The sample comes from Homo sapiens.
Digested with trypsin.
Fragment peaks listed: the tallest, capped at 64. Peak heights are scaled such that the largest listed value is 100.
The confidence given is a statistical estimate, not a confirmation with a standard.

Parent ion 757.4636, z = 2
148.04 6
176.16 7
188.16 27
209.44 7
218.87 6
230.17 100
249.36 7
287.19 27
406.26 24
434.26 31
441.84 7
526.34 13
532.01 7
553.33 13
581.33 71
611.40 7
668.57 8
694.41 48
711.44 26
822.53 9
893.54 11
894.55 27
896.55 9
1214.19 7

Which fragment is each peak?
intact tag at 230.17 | b1 at 287.19 | a2 at 406.26 | b2 at 434.26 | b5^2+ at 526.34 | a3 at 553.33 | b3 at 581.33 | b4 at 694.41

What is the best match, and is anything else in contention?
[TMT6plex]-GFFIK[TMT6plex]PTVF (confidence 0.98)

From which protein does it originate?
Aldehyde dehydrogenase X, mitochondrial (ALDH1B1, P30837), residues 395 to 403.

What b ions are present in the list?
b1, b2, b3, b4 and b5.

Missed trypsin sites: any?
No, none.